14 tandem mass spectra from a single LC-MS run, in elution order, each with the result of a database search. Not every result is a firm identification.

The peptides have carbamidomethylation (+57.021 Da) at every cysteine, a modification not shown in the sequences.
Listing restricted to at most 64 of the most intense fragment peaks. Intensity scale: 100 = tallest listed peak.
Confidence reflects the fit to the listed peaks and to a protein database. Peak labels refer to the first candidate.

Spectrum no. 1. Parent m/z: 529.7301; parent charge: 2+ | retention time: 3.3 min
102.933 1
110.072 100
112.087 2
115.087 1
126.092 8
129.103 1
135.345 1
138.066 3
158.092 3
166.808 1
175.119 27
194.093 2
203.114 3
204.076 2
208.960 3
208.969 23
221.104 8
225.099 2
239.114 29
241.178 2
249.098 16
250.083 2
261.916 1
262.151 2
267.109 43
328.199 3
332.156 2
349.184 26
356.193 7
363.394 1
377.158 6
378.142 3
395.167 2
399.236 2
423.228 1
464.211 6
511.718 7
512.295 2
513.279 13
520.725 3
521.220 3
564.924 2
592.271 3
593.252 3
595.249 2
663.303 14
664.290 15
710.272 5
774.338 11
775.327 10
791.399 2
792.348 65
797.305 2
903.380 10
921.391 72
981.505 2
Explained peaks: 110.07 [imm. H], 112.09 [imm. R-NH3], 158.09 [y1-NH3], 175.12 [y1], 239.11 [a2], 249.10 [b2-H2O], 262.15 [y2], 267.11 [b2], 332.16 [y3-NH3], 349.18 [y3], 377.16 [b3-H2O], 378.14 [b3-NH3], 395.17 [b3], 464.21 [y4], 520.73 [parent-H2O++], 521.22 [parent-NH3++], 593.25 [y5], 595.25 [b5], 664.29 [y6], 710.27 [b6], 774.34 [y7-H2O], 775.33 [y7-NH3], 792.35 [y7], 797.31 [b7], 903.38 [y8-H2O], 921.39 [y8]
Best match: HEQAQ[Deamidated]DSSR [very high, 99%]
Calculated monoisotopic mass: 1057.4425 Da
Intensity explained: 79%

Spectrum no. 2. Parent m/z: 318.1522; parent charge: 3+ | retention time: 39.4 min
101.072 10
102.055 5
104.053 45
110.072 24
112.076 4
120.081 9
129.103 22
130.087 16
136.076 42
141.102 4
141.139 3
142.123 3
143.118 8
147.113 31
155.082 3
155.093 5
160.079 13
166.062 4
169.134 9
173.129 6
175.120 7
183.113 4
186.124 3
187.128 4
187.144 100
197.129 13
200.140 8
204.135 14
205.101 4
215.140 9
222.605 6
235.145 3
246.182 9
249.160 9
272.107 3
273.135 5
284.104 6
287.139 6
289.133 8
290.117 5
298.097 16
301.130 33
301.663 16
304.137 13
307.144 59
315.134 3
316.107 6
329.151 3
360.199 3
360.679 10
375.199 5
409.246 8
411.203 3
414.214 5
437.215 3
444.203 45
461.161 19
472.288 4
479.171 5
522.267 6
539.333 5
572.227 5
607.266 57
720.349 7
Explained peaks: 104.05 [imm. M], 110.07 [imm. H], 129.10 [y1-H2O], 130.09 [y1-NH3], 136.08 [imm. Y], 147.11 [y1], 187.14 [int. TL-CO], 197.13 [int. TL-H2O], 205.10 [a2], 215.14 [int. TL], 222.61 [y3++], 273.14 [int. YH-CO], 289.13 [y2-H2O], 290.12 [y2-NH3], 298.10 [int. HC], 301.13 [int. YH], 304.14 [y4++], 307.14 [y2], 360.68 [y5++], 411.20 [y6++], 414.21 [int. LYH], 444.20 [y3], 461.16 [int. YHC], 607.27 [y4], 720.35 [y5]
Best match: MTLYHCK [very high, 99%]
Calculated monoisotopic mass: 951.4306 Da
Intensity explained: 72%

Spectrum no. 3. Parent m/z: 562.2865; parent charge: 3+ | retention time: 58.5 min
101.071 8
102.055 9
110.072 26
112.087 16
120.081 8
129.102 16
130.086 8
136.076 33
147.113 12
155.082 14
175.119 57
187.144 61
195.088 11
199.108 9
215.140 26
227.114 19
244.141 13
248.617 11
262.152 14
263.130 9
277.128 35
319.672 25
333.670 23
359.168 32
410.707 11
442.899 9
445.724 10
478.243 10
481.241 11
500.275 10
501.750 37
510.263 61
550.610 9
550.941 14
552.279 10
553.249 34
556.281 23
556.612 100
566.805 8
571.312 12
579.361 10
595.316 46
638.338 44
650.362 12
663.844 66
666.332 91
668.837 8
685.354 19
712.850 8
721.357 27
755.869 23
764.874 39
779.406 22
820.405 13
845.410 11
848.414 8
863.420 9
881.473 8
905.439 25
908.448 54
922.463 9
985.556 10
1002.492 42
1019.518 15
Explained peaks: 110.07 [imm. H], 112.09 [imm. R-NH3], 136.08 [imm. Y], 155.08 [int. PG], 175.12 [y1], 195.09 [int. HG], 227.11 [b2-NH3], 244.14 [b2], 248.62 [b4++], 277.13 [b5++], 333.67 [b6++], 359.17 [b3], 410.71 [b8++], 442.90 [y11+++], 481.24 [y12+++], 500.28 [y3-NH3], 501.75 [y8-NH3++], 510.26 [y8++], 553.25 [b5], 556.28 [parent-H2O+++], 556.61 [parent-NH3+++], 566.81 [y9++], 571.31 [y4-NH3], 595.32 [y10++], 638.34 [a6], 663.84 [y11++], 666.33 [b6], 685.35 [y5-NH3], 712.85 [y12-NH3++], 721.36 [y12++], 755.87 [b13++], 820.41 [b8], 848.41 [y6-NH3], 905.44 [y7-NH3], 922.46 [y7], 1002.49 [y8-NH3], 1019.52 [y8]
Best match: SRDHGLPGYNAWRR [very high, 99%]
Calculated monoisotopic mass: 1683.8342 Da
Intensity explained: 70%

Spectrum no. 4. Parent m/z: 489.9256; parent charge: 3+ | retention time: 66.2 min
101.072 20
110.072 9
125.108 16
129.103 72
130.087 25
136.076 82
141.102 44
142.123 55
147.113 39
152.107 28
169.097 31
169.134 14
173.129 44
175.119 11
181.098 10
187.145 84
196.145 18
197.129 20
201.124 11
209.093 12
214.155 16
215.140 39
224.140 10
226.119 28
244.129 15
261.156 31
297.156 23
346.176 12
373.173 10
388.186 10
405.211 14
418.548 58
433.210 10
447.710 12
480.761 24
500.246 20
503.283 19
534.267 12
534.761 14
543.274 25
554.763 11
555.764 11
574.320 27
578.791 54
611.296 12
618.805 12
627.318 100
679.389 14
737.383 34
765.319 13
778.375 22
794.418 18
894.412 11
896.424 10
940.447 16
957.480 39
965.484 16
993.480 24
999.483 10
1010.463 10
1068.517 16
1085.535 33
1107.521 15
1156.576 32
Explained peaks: 101.07 [imm. Q], 129.10 [y1-H2O], 130.09 [y1-NH3], 136.08 [imm. Y], 141.10 [int. PA-CO], 147.11 [y1], 169.10 [int. PA], 187.15 [a2], 197.13 [b2-H2O], 215.14 [b2], 244.13 [y2-NH3], 261.16 [y2], 297.16 [int. PAQ], 418.55 [y10+++], 534.27 [y8-H2O++], 534.76 [y8-NH3++], 543.27 [y8++], 578.79 [y9++], 618.81 [y10-NH3++], 627.32 [y10++], 679.39 [y5], 794.42 [y6], 940.45 [y7-NH3], 957.48 [y7], 1068.52 [y8-NH3], 1085.54 [y8], 1156.58 [y9]
Best match: LTPAQYDRYVNK [very high, 99%]
Calculated monoisotopic mass: 1466.7518 Da
Intensity explained: 60%

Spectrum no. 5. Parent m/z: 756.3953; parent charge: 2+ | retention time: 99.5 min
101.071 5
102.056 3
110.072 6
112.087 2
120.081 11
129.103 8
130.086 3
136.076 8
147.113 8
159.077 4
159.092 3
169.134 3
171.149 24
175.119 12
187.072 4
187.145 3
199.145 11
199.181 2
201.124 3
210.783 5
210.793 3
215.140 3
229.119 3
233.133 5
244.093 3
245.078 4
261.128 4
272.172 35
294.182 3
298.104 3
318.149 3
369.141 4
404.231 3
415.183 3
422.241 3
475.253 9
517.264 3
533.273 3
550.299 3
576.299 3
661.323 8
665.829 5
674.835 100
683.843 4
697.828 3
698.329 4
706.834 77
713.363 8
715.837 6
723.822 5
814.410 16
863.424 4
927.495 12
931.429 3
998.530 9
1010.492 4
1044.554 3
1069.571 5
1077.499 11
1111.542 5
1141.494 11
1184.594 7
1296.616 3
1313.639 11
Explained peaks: 101.07 [imm. Q], 120.08 [imm. F], 129.10 [y1-H2O], 130.09 [y1-NH3], 136.08 [imm. Y], 147.11 [y1], 171.15 [a2], 199.15 [b2], 294.18 [y2], 404.23 [y3-H2O], 415.18 [int. VQ[Deamidated]DA], 422.24 [y3], 533.27 [y4-NH3], 550.30 [y4], 713.36 [y5], 814.41 [y6], 927.50 [y7], 998.53 [y8], 1069.57 [y9], 1184.59 [y10], 1296.62 [y11-NH3], 1313.64 [y11]
Best match: VVQ[Deamidated]DAALTYQQFK [very high, 99%]
Calculated monoisotopic mass: 1510.7668 Da
Intensity explained: 30%

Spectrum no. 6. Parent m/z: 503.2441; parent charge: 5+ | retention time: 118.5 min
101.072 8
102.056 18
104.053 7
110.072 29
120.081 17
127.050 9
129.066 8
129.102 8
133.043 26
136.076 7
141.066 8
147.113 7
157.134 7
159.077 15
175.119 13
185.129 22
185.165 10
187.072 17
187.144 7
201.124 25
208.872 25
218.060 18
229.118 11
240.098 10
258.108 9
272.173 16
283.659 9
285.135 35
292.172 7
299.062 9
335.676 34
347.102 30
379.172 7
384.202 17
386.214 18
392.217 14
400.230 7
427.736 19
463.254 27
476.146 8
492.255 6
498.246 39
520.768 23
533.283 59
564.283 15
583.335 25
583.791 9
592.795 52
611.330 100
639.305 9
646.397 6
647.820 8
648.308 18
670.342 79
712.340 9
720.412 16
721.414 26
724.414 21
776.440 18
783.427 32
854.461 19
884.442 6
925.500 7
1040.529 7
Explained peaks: 101.07 [imm. Q], 102.06 [imm. E], 110.07 [imm. H], 120.08 [imm. F], 133.04 [imm. C(cam)], 157.13 [int. AL-CO], 159.08 [int. GE-CO], 175.12 [y1], 185.13 [int. AL], 187.07 [int. GE], 218.06 [int. CG], 240.10 [int. EQ-H2O], 258.11 [int. EQ], 272.17 [y2], 285.14 [b2], 335.68 [y5++], 347.10 [int. CGE], 384.20 [b3], 386.21 [y3], 392.22 [y6++], 427.74 [y7++], 463.25 [y8++], 476.15 [int. CGEE], 498.25 [b4], 520.77 [y9++], 533.28 [y4], 564.28 [y10++], 583.34 [a5], 583.79 [y11-H2O++], 592.80 [y11++], 611.33 [b5], 647.82 [y12-H2O++], 648.31 [y12-NH3++], 670.34 [y5], 712.34 [y13-H2O++], 724.41 [b6], 783.43 [y6], 854.46 [y7], 884.44 [b7], 925.50 [y8], 1040.53 [y9]
Best match: FHVNLLCGEEQGSDAALHFNPR isolated at M+1 [high, 90%]
Calculated monoisotopic mass: 2510.1761 Da
Intensity explained: 79%

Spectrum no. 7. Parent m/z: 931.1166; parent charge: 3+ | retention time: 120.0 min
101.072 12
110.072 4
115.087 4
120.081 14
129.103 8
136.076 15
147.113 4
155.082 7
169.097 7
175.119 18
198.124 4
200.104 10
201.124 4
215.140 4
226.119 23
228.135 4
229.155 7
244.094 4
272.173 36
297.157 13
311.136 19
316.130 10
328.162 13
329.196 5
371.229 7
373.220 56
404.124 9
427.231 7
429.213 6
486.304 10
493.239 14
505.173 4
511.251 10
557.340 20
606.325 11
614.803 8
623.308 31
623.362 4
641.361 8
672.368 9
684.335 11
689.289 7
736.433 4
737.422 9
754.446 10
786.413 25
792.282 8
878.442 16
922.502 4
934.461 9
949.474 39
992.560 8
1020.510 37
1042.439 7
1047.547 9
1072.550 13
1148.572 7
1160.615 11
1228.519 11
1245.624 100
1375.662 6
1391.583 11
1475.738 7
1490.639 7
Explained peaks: 101.07 [a1], 136.08 [imm. Y], 175.12 [y1], 198.12 [int. PQ-CO], 200.10 [b2], 201.12 [int. VT], 215.14 [int. TL], 226.12 [int. PQ], 228.14 [int. QV], 272.17 [y2], 297.16 [int. PQA], 311.14 [b3-NH3], 328.16 [b3], 373.22 [y3], 427.23 [b4], 486.30 [y4], 511.25 [b5-NH3], 557.34 [y5], 614.80 [y11-NH3++], 641.36 [b6], 672.37 [y6], 689.29 [int. PQAYND], 736.43 [b7-H2O], 737.42 [b7-NH3], 754.45 [b7], 786.41 [y7], 922.50 [b9-H2O], 949.47 [y8], 1020.51 [y9], 1148.57 [y10], 1245.62 [y11]
Best match: QAQVTLIDATTCN[Deamidated]EPQAYNDAITPR [moderate, 70%] / QAQVTLIDATTCNEPQAYNDAITPR isolated at M+1 [very low, 25%]
Deamidation and a 13C precursor both add about 1 Da.

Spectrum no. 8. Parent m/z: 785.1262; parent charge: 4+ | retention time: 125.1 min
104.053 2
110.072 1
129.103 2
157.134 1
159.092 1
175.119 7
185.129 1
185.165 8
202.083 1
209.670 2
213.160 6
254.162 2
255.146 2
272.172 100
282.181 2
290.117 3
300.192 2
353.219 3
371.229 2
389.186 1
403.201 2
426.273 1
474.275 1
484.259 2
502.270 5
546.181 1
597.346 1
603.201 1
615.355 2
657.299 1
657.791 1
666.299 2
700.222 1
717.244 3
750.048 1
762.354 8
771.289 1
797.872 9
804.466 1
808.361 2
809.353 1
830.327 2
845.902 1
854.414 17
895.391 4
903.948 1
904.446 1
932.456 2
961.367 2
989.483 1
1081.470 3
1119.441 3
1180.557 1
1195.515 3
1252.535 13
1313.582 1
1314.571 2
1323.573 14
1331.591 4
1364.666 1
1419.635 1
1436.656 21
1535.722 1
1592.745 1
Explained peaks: 104.05 [imm. M], 157.13 [int. LA-CO], 159.09 [imm. W], 175.12 [y1], 185.13 [int. LA], 185.17 [a2], 202.08 [int. NS], 213.16 [b2], 254.16 [y2-H2O], 255.15 [y2-NH3], 272.17 [y2], 282.18 [b3-H2O], 290.12 [int. SAM], 300.19 [b3], 353.22 [b4-H2O], 371.23 [b4], 403.20 [int. LSAM], 474.28 [a5], 484.26 [b5-H2O], 502.27 [b5], 597.35 [b6-H2O], 615.36 [b6], 762.35 [y14++], 797.87 [y15++], 845.90 [y16-NH3++], 854.41 [y16++], 903.95 [y17++], 904.45 [y17++ isotope], 932.46 [y18++], 989.48 [y19++], 1313.58 [b13-H2O], 1314.57 [b13-NH3], 1331.59 [b13]
Best match: VLSAMINSNDDNGVLAGNWSGTYTGGRDPR [high, 90%]
Calculated monoisotopic mass: 3136.4632 Da
Intensity explained: 68%

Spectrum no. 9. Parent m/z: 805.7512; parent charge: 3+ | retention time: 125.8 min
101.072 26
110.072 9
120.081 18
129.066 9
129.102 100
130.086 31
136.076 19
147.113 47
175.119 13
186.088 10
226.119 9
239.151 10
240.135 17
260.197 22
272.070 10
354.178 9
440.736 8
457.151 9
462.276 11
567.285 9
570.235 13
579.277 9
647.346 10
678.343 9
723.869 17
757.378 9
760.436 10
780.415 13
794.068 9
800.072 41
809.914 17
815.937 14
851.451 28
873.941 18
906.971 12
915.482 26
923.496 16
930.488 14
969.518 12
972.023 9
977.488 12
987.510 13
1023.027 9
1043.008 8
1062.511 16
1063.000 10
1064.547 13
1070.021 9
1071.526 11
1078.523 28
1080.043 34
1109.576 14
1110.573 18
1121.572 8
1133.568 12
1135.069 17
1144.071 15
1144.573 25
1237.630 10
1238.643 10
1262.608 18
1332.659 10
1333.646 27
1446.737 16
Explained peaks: 101.07 [imm. Q], 129.10 [y1-H2O], 130.09 [y1-NH3], 147.11 [y1], 186.09 [int. NA], 239.15 [b2-H2O], 240.14 [b2-NH3], 260.20 [y2], 354.18 [b3-NH3], 440.74 [b8-H2O++], 462.28 [y4], 567.29 [y10++], 723.87 [y13++], 800.07 [parent-NH3+++], 809.91 [y15++], 873.94 [y16++], 915.48 [y8-H2O], 930.49 [y17++], 969.52 [b9], 977.49 [b18++], 987.51 [y18++], 1023.03 [y19++], 1043.01 [b19++], 1070.02 [b20-NH3++], 1071.53 [y20-NH3++], 1078.52 [b20++], 1080.04 [y20++], 1133.57 [y10], 1135.07 [b21++], 1144.07 [y21++], 1144.57 [y21++ isotope], 1262.61 [y11], 1333.65 [y12], 1446.74 [y13]
Best match: KQNANLQTAIAEAEQ[Deamidated]RGEMALK [very high, 99%]
Calculated monoisotopic mass: 2414.2224 Da
Intensity explained: 66%

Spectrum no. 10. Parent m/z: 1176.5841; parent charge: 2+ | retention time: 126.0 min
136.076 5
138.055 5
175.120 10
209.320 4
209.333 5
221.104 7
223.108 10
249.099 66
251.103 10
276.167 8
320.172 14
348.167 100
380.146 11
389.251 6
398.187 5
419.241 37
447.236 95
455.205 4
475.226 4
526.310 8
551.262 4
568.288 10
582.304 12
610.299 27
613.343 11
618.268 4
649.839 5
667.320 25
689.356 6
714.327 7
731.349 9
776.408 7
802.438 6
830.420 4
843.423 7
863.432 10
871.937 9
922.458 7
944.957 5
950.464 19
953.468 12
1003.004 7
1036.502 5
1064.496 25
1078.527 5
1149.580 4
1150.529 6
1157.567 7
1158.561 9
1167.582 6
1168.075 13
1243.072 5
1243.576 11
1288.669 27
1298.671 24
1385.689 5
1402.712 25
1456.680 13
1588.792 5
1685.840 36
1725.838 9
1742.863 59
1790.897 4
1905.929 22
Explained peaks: 136.08 [imm. Y], 175.12 [y1], 221.10 [a2], 223.11 [int. SY-CO], 249.10 [b2], 251.10 [int. SY], 276.17 [y2], 320.17 [a3], 348.17 [b3], 389.25 [y3], 419.24 [a4], 447.24 [b4], 455.21 [int. GPWN], 526.31 [y4], 582.30 [a5], 610.30 [b5], 613.34 [y5], 667.32 [b6], 776.41 [y6], 843.42 [y14++], 863.43 [y7], 871.94 [y15++], 944.96 [y16-NH3++], 953.47 [y16++], 1003.00 [y17++], 1036.50 [a9], 1064.50 [b9], 1078.53 [y9], 1157.57 [y10-H2O], 1158.56 [y10-NH3], 1167.58 [parent-H2O++], 1168.08 [parent-NH3++], 1288.67 [y11], 1588.79 [y13], 1685.84 [y14], 1725.84 [y15-NH3], 1742.86 [y15], 1905.93 [y16]
Best match: [Gln->pyro-Glu]-QHVVYGPWNLPQSSYSHLTR [very high, 99%]
Calculated monoisotopic mass: 2351.1447 Da
Intensity explained: 78%

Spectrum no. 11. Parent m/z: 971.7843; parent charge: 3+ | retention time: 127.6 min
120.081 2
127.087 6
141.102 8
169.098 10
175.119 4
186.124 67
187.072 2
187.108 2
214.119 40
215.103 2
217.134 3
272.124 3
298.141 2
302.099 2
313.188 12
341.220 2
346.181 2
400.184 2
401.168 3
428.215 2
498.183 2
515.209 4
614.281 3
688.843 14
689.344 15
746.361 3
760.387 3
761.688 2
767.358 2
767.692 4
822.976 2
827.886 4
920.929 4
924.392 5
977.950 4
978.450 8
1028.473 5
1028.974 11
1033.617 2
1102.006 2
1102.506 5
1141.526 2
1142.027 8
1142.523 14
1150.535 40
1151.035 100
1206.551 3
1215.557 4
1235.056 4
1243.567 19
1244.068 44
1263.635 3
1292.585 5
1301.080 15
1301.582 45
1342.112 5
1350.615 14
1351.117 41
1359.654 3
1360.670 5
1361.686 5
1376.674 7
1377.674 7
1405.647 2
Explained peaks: 120.08 [imm. F], 175.12 [y1], 186.12 [a2], 187.07 [int. GQ[Deamidated]], 187.11 [int. VD-CO], 214.12 [b2], 215.10 [int. VD], 272.12 [int. VDG], 302.10 [int. DGQ[Deamidated]], 313.19 [b3], 346.18 [y3], 401.17 [int. VDGQ[Deamidated]], 428.22 [b4], 614.28 [b6], 688.84 [y13++], 689.34 [y6-NH3], 746.36 [y14++], 760.39 [y7-NH3], 827.89 [y15++], 920.93 [y16++], 977.95 [y17++], 978.45 [y17++ isotope], 1028.47 [y18++], 1028.97 [y18++ isotope], 1102.01 [y19++], 1102.51 [y19++ isotope], 1141.53 [y20-H2O++], 1142.03 [y20-NH3++], 1142.52 [y20-NH3++ isotope], 1150.54 [y20++], 1151.04 [y20++ isotope], 1206.55 [y21-NH3++], 1235.06 [y22-NH3++], 1243.57 [y22++], 1244.07 [y22++ isotope], 1301.08 [y23++], 1301.58 [y23++ isotope], 1342.11 [y24-NH3++], 1350.62 [y24++], 1351.12 [y24++ isotope], 1359.65 [y13-NH3], 1376.67 [y13], 1377.67 [y13 isotope]
Best match: NVVDGQ[Deamidated]PFTNWYDNGSNQVAFGRGNR [very high, 98%]
Calculated monoisotopic mass: 2912.3226 Da
Intensity explained: 88%

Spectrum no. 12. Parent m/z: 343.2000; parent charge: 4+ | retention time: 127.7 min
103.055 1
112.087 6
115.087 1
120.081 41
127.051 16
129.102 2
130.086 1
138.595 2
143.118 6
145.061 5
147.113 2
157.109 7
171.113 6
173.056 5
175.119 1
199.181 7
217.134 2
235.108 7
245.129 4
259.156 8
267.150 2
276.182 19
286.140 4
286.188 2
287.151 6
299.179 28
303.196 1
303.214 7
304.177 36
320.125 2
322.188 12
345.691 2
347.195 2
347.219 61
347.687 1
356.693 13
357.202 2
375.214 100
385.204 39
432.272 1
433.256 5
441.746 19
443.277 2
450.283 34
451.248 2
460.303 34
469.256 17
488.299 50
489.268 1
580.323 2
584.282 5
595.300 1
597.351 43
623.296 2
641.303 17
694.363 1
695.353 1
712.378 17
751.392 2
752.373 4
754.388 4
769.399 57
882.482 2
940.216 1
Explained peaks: 112.09 [imm. R-NH3], 120.08 [imm. F], 129.10 [y1-H2O], 130.09 [y1-NH3], 143.12 [int. LG-CO], 145.06 [int. GD-CO], 147.11 [y1], 171.11 [int. LG], 173.06 [int. GD], 217.13 [y3-NH3++], 276.18 [a2], 286.14 [int. LGD], 286.19 [y2-NH3], 287.15 [b2-NH3], 299.18 [y4++], 303.21 [y2], 304.18 [b2], 320.13 [int. GDF], 347.22 [a3], 347.69 [y5-H2O++], 356.69 [y5++], 357.20 [b3-H2O], 375.21 [b3], 385.20 [y6++], 432.27 [y3-H2O], 433.26 [y3-NH3], 441.75 [y7++], 450.28 [y3], 451.25 [int. FFR], 460.30 [a4], 488.30 [b4], 580.32 [y4-NH3], 597.35 [y4], 694.36 [y5-H2O], 695.35 [y5-NH3], 712.38 [y5], 751.39 [y6-H2O], 752.37 [y6-NH3], 769.40 [y6], 882.48 [y7]
Best match: RFALLGDFFRK [very high, 99%]
Calculated monoisotopic mass: 1368.7666 Da
Intensity explained: 84%

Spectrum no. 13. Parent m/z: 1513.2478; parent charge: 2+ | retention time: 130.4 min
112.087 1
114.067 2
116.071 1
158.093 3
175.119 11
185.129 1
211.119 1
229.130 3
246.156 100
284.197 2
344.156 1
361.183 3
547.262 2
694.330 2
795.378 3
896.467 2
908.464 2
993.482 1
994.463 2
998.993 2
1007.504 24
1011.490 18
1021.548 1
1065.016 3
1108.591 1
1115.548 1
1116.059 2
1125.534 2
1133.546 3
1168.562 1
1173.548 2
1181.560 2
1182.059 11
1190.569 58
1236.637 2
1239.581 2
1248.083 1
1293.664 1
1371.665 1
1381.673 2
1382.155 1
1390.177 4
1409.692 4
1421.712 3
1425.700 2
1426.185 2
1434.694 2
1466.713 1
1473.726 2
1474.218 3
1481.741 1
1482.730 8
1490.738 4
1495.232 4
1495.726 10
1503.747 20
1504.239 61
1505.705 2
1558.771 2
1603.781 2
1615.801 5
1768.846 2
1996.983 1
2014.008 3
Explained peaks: 112.09 [imm. R-NH3], 158.09 [y1-NH3], 175.12 [y1], 185.13 [b2], 229.13 [y2-NH3], 246.16 [y2], 284.20 [b3], 344.16 [y3-NH3], 361.18 [y3], 547.26 [y4], 694.33 [y5], 795.38 [y6], 896.47 [b8], 908.46 [y7], 993.48 [b9-H2O], 994.46 [b9-NH3], 998.99 [y19-NH3++], 1007.50 [y19++], 1011.49 [b9], 1021.55 [y8], 1065.02 [y20++], 1125.53 [b10], 1133.55 [y21++], 1181.56 [y22-H2O++], 1182.06 [y22-NH3++], 1190.57 [y22++], 1236.64 [y11], 1248.08 [y23++], 1293.66 [y12], 1390.18 [b26++], 1409.69 [b12], 1421.71 [y14], 1425.70 [b27++], 1466.71 [b13], 1503.75 [parent-H2O++], 1504.24 [parent-NH3++], 1558.77 [y15], 1603.78 [b14], 1615.80 [y16], 1996.98 [y19-NH3], 2014.01 [y19]
Best match: ALVFVDNHDNQRGHGAGGASILTFWDAR isolated at M+1 [high, 90%]
Calculated monoisotopic mass: 3023.4750 Da
Intensity explained: 87%

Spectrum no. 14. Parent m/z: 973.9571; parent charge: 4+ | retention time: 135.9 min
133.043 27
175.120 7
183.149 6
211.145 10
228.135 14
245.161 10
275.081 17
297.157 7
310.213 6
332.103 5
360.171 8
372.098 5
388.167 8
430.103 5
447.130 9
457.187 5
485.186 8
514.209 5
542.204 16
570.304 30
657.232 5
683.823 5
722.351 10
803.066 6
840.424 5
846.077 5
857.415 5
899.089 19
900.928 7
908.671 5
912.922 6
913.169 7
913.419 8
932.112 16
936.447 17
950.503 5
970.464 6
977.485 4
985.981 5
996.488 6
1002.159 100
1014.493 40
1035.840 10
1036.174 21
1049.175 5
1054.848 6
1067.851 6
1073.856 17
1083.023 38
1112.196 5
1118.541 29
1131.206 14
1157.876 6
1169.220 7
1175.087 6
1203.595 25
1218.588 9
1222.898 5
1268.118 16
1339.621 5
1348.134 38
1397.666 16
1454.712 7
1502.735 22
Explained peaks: 133.04 [imm. C(cam)], 175.12 [y1], 183.15 [int. PL-CO], 211.15 [int. PL], 228.14 [b3], 275.08 [int. CN], 310.21 [int. PLV], 332.10 [int. CNG], 360.17 [a4], 388.17 [b4], 447.13 [int. CNGD], 485.19 [b5-NH3], 542.20 [b6-NH3], 570.30 [y4], 657.23 [b7-NH3], 683.82 [y12++], 722.35 [y20+++], 857.42 [y15++], 899.09 [y25+++], 900.93 [y16++], 932.11 [y26+++], 936.45 [y17++], 985.98 [y18++], 1002.16 [y28+++], 1014.49 [y19++], 1035.84 [y29+++], 1036.17 [y29+++ isotope], 1054.85 [y30+++], 1073.86 [y31+++], 1083.02 [y20++], 1112.20 [y32+++], 1118.54 [y21++], 1131.21 [y33+++], 1169.22 [y34+++], 1175.09 [y22++], 1203.60 [y23++], 1268.12 [y24++], 1339.62 [y25-NH3++], 1348.13 [y25++], 1397.67 [y26++], 1502.74 [y28++]
Best match: GGICNGDGGTPLVCEGLAHGVASFSLGPCGRGPDFFTR [very high, 99%]
Calculated monoisotopic mass: 3891.7879 Da
Intensity explained: 83%

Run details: Origin (species): Homo sapiens. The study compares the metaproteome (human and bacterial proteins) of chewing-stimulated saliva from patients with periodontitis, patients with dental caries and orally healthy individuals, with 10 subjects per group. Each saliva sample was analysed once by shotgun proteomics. Conditions of this sample: material: stimulated saliva; extract: LysC and trypsin digest; method: nano-LC C18 reversed phase, Q Exactive HF, top12 DDA HCD. Proteolysis was carried out with trypsin. The spectra were recorded with HCD fragmentation.